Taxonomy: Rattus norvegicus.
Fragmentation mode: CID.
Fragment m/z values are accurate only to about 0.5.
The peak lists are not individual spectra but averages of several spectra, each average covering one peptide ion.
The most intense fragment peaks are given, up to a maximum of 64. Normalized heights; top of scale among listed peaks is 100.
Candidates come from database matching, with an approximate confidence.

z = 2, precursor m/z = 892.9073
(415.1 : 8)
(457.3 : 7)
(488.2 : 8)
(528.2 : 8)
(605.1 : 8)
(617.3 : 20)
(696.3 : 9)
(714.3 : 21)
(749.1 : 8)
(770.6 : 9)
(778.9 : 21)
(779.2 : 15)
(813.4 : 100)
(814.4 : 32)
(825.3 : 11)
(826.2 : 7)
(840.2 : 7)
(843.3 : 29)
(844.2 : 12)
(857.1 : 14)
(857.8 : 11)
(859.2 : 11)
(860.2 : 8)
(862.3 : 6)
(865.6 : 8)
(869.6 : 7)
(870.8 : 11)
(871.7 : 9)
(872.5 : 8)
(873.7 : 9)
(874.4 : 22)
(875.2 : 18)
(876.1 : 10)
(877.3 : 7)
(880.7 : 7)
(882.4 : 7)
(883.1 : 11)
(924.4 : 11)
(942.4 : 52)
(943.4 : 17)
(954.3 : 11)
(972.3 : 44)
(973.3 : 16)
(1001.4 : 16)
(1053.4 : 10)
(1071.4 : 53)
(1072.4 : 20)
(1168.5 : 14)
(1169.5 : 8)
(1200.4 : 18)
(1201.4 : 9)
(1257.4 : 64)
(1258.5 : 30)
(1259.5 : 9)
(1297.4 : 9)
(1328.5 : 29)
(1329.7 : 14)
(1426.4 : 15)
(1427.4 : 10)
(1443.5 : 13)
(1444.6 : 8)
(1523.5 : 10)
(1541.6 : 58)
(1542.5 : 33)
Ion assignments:
* 457.3 = b4
* 488.2 = y4
* 528.2 = b5
* 617.3 = y5
* 696.3 = b7-H2O
* 714.3 = b7
* 778.9 = y14^2
* 813.4 = y7
* 814.4 = y7+i
* 825.3 = b8-H2O
* 826.2 = b8-H2O+i
* 843.3 = b8
* 844.2 = b8+i
* 924.4 = y8-H2O
* 942.4 = y8
* 943.4 = y8+i
* 954.3 = b9-H2O
* 972.3 = b9
* 973.3 = b9+i
* 1053.4 = y9-H2O
* 1071.4 = y9
* 1072.4 = y9+i
* 1168.5 = b11
* 1169.5 = b11+i
* 1200.4 = y10
* 1201.4 = y10+i
* 1257.4 = y11
* 1258.5 = y11+i
* 1297.4 = b12
* 1328.5 = y12
* 1329.7 = y12+i
* 1443.5 = y13
* 1444.6 = y13+i
* 1523.5 = b14-H2O
* 1541.6 = b14
* 1542.5 = b14+i
Interpretation: IDLDAGEEEPVEEDPK (99%)
Theoretical neutral mass: 1783.8000 Da
From protein: Sodium/glucose cotransporter 1 (Slc5a1, P53790)
Organism: Rattus norvegicus
Order taken from the database: I1-D2, P10-V11, E13-D14, P15-K16